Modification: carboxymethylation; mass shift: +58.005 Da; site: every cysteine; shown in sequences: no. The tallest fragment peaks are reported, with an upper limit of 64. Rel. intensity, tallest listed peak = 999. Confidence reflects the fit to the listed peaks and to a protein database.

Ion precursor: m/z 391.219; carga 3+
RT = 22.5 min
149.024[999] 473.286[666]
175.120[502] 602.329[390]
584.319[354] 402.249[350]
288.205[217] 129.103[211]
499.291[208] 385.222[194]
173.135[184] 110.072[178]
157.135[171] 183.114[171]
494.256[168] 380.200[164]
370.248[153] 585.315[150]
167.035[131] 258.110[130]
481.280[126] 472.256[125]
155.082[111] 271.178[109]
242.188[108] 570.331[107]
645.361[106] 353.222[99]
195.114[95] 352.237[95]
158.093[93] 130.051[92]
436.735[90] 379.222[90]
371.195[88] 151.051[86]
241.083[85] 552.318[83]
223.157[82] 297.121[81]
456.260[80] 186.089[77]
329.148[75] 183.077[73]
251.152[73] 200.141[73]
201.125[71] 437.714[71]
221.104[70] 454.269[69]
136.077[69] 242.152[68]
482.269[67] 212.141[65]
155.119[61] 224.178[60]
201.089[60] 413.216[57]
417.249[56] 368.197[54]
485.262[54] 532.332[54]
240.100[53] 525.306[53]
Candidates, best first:
1. KLQEAEANLR	confident
Modifications: none; Formula: C49H86N16O17; Monoisotopic mass: 1170.6357 Da; Explained intensity: 51%; Bond coverage: 8 of 9; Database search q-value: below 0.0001; From protein: Rho GTPase-activating protein 45 (Arhgap45, Q3TBD2); Taxon: Mus musculus; Measured neutral mass: 1170.635 Da
Fragment ions:
149.024[999][n/a] 473.286[666][y4+]
175.120[502][y1+] 602.329[390][y5+]
584.319[354][y5-H2O+] 402.249[350][y3+]
288.205[217][y2+] 129.103[211][n/a]
499.291[208][b4+] 385.222[194][precursor-H2O+++]
173.135[184][n/a] 110.072[178][n/a]
157.135[171][n/a] 183.114[171][n/a]
494.256[168][n/a] 380.200[164][n/a]
370.248[153][b3+] 585.315[150][n/a]
167.035[131][n/a] 258.110[130][QE internal]
481.280[126][b4-H2O+] 472.256[125][n/a]
155.082[111][n/a] 271.178[109][y2-NH3+]
242.188[108][b2+] 570.331[107][b5+]
645.361[106][n/a] 353.222[99][b3-NH3+]
195.114[95][n/a] 352.237[95][b3-H2O+]
158.093[93][y1-NH3+] 130.051[92][n/a]
436.735[90][n/a] 379.222[90][n/a]
371.195[88][LQE internal] 151.051[86][n/a]
241.083[85][n/a] 552.318[83][b5-H2O+]
223.157[82][n/a] 297.121[81][n/a]
456.260[80][y4-NH3+] 186.089[77][AN internal]
329.148[75][QEA internal] 183.077[73][EA-H2O internal]
251.152[73][n/a] 200.141[73][n/a]
201.125[71][n/a] 437.714[71][n/a]
221.104[70][n/a] 454.269[69][n/a]
136.077[69][n/a] 242.152[68][LQ internal]
482.269[67][b4-NH3+] 212.141[65][n/a]
155.119[61][n/a] 224.178[60][b2-H2O+]
201.089[60][EA internal] 413.216[57][n/a]
417.249[56][n/a] 368.197[54][n/a]
485.262[54][n/a] 532.332[54][n/a]
240.100[53][QE-H2O internal] 525.306[53][n/a]

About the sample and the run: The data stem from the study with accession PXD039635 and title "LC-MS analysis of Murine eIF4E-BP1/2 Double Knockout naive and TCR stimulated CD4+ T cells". The sample is from Mus musculus. Recorded for this sample: material: CD4+ T cells. Proteolysis: trypsin. The peptides were measured on Orbitrap Fusion.